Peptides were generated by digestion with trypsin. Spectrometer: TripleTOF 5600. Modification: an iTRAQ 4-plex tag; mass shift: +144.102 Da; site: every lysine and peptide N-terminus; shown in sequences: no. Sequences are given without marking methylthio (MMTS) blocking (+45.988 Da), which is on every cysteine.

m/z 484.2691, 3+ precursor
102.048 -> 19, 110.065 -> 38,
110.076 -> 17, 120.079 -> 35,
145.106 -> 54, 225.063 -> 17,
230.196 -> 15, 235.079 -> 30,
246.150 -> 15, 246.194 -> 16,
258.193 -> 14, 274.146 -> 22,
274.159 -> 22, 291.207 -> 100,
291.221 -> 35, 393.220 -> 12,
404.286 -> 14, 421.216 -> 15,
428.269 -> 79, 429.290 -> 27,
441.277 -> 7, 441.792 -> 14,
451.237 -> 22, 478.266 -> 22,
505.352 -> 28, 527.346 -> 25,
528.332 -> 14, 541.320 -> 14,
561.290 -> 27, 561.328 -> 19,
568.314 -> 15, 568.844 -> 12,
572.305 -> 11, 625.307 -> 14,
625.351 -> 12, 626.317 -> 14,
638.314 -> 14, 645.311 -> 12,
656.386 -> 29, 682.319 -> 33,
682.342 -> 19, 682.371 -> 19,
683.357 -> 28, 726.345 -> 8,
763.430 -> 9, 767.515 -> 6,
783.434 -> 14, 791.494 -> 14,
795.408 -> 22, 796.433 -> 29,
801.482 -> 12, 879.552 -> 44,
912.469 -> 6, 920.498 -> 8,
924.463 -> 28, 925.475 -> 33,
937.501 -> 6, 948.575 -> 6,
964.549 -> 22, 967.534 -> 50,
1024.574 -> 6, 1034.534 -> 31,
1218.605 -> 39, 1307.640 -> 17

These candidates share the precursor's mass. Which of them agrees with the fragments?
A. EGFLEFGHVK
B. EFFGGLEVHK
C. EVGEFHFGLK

EFFGGLEVHK, candidate B.

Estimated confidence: secure, 99%
Ions assigned: 120.08 -> imm(F), 393.22 -> a2, 421.22 -> b2, 428.27 -> y2, 478.27 -> prec-18(3+), 527.35 -> y3, 625.31 -> b4, 656.39 -> y4, 682.34 -> b5, 795.41 -> b6, 924.46 -> b7